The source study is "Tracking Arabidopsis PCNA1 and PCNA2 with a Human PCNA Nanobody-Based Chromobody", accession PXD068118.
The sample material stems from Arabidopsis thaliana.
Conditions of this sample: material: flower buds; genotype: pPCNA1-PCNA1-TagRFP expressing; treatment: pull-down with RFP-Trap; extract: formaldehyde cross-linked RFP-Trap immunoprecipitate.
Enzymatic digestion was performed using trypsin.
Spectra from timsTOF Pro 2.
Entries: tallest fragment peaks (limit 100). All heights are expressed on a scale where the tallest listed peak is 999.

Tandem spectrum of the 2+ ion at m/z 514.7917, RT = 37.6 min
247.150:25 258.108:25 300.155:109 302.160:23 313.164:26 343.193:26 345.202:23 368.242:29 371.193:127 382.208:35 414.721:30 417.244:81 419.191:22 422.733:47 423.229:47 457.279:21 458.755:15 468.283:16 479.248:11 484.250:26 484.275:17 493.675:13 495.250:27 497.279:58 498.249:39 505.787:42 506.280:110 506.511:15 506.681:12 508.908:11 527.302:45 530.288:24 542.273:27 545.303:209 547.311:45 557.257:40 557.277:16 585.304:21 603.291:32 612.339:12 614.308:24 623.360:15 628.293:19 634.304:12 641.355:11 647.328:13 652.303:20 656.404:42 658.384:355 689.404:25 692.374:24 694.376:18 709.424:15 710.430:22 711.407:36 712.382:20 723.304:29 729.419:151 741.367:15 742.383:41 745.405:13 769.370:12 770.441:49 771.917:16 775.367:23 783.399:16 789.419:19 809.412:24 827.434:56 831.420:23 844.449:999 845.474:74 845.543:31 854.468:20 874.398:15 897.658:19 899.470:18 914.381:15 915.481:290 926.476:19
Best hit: LEQLQELR (confident, 98%)
Modified residues: none | Intensity explained: 32% | Bond coverage: 6 of 7 | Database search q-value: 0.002 | Stretches of unproven order: E2-Q3
Peak assignments: {"658.384": "y5", "915.481": "y7", "545.303": "y4", "371.193": "b3", "506.280": "precursor-17^2", "417.244": "y3", "527.302": "y4-18", "505.787": "precursor-18^2", "343.193": "a3", "854.468": "b7", "484.275": "b4", "741.367": "b6", "612.339": "b5", "641.355": "y5-17"}